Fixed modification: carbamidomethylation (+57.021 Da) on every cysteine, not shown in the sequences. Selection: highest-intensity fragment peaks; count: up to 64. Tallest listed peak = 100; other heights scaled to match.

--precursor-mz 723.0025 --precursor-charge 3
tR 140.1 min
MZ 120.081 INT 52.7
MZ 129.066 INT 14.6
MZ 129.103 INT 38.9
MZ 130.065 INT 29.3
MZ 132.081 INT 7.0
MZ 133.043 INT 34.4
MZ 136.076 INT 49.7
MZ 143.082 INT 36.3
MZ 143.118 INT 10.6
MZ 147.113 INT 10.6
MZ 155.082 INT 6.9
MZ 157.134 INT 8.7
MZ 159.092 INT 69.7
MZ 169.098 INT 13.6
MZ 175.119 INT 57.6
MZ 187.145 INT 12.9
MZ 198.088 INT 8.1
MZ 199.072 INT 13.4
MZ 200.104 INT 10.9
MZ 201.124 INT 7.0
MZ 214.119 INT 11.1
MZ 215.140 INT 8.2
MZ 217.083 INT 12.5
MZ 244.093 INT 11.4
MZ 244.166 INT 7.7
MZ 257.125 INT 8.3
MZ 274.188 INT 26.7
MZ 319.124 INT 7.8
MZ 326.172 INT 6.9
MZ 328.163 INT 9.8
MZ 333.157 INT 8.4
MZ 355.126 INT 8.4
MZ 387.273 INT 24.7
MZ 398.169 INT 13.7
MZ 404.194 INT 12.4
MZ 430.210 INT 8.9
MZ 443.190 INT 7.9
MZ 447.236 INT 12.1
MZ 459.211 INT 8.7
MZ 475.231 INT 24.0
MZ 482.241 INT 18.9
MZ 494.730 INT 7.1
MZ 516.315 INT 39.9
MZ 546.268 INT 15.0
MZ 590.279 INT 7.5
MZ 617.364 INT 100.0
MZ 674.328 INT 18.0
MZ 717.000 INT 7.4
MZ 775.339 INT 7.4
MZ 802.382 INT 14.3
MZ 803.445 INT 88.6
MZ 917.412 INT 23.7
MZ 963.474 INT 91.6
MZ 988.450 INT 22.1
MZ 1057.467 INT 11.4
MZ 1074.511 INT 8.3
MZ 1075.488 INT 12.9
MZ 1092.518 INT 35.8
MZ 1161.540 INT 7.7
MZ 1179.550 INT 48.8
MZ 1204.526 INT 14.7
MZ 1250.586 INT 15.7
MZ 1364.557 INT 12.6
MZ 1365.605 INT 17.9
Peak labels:
y1 175.119
y2 274.188
y3 387.273
y4 516.315
y5 617.364
y6 803.445
y7 963.474
y7++ 482.241
y8 1092.518
y9 1179.550
y9++ 590.279
y10 1250.586
y11 1365.605
b2 143.082
b3 214.119
b5 328.163
b6 475.231
b7 546.268
b8 674.328
b9 802.382
b10 917.412
b11 988.450
b12 1075.488
b13 1204.526
b14 1364.557
y8-H2O 1074.511
y9-H2O 1161.540
b12-H2O 1057.467
a6 447.236
parent-H2O+++ 717.000
internal AG 129.066
internal SE-H2O 199.072
internal AQ 200.104
internal SE 217.083
internal QD 244.093
internal QQ 257.125
internal AGGF 333.157
internal GFAQ 404.194
internal AQQD 443.190
immonium F 120.081
immonium C(cam) 133.043
immonium W 159.092
Best candidate: AAAGGFAQQDASECWTEIVR (very strong, 99%)
Bond coverage: 17 of 19
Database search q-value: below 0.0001
Observed mass: 2165.986 Da

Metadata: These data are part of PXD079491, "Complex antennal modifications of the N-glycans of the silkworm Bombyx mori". Biological source: Bombyx mori. Experimental condition: extract: HILIC glycopeptide enrichment, trypsin in-solution digest. The enzyme used for digestion was trypsin. The peptide ions were fragmented by HCD; the mass spectrometer was Q Exactive HF.